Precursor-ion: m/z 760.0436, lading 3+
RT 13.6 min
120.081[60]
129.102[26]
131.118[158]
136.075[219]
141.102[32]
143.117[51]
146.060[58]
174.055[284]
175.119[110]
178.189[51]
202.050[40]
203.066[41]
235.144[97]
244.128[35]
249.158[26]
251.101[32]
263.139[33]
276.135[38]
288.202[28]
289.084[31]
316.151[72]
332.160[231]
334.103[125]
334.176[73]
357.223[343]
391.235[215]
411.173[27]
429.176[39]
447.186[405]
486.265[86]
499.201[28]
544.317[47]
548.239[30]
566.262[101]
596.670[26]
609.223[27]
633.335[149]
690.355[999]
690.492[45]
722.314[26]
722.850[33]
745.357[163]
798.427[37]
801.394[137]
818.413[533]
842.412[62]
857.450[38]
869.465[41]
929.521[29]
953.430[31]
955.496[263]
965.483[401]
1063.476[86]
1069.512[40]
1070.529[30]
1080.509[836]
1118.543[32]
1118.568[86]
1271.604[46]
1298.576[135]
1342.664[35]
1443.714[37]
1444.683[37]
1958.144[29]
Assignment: SDIYSVGITAC[Carbamidomethyl]ELANGHVPFK (90%)
Precursor error: -0.4 ppm | Explained intensity: 11% | Measured neutral mass: 2277.109 Da | Order not fixed by the main ion series: S1-D2, Y4-I8, A10-L13, N15-V18, P19-K21
Fragment matches:
mz,ion
391.235,y3
798.427,y7
869.465,y8
1342.664,y12
1443.714,y13
203.066,b2
316.151,b3
129.102,y1-H2O
548.239,b5-H2O
120.081,Imm-F
136.075,Imm-Y

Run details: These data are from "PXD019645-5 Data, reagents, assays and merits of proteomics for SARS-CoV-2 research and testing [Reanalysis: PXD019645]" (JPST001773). Proteins were cut into peptides with trypsin. Mass spectrometer: Orbitrap Fusion Lumos.